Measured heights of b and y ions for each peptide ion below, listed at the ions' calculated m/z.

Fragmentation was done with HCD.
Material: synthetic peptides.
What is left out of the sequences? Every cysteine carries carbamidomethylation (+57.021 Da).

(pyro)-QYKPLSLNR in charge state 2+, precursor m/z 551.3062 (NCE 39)
1. 175.119 [8] "y1"
2. 289.162 [3] "y2"
3. 350.211 [4] "y6(2+)"
4. 402.246 [4] "y3"
5. 414.259 [2] "y7(2+)"
6. 489.278 [20] "y4"
7. 500.250 [3] "b4"
8. 602.362 [14] "y5"
9. 699.415 [100] "y6"
10. 827.510 [1] "y7"

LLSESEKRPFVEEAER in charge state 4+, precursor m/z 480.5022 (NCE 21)
1. 227.175 [8] "b2"
2. 375.199 [2] "y3"
3. 472.589 [2] "b12(3+)"
4. 492.920 [2] "y12(3+)"
5. 504.241 [3] "y4"
6. 535.934 [1] "y13(3+)"
7. 564.944 [100] "y14(3+)"
8. 602.639 [50] "y15(3+)"
9. 633.284 [1] "y5"
10. 738.876 [1] "y12(2+)"

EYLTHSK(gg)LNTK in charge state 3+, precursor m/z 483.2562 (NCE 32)
1. 147.113 [22] "y1"
2. 248.160 [12] "y2"
3. 293.113 [4] "b2"
4. 362.203 [14] "y3"
5. 402.732 [5] "y6(2+)"
6. 471.262 [74] "y7(2+)"
7. 475.287 [20] "y4"
8. 521.786 [100] "y8(2+)"
9. 578.328 [71] "y9(2+)"
10. 659.859 [9] "y10(2+)"
11. 717.425 [13] "y5"
12. 804.457 [55] "y6"
13. 941.516 [12] "y7"